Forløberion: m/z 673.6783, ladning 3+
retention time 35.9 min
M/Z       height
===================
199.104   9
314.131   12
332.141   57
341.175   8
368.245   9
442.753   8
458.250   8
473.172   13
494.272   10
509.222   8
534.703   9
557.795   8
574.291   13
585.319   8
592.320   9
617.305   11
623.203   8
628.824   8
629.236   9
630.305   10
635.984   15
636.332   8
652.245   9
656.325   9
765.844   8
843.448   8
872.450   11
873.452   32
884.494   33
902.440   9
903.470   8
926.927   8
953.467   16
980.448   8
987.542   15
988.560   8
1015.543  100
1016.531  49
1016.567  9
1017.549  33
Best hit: IC[+57.0215]GSLTLQHHMLEPVQR
P(correct): 0.60
Competing matches: none
Precursor neutral mass: 2018.013 Da
Identified fragments:
| m/z | ion |
|---|---|
| 872.450 | y7 |
| 953.467 | y16(2+) |
| 635.984 | y16(3+) |
| 873.452 | b8 |
| 574.291 | b10(2+) |
| 628.824 | y10-H2O(2+) |

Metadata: The sample was obtained from Homo sapiens. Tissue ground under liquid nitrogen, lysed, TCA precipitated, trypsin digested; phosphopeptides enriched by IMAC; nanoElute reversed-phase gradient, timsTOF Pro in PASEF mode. Experimental condition: material: esophagogastric junction tissue. Proteins were subjected to digestion with trypsin.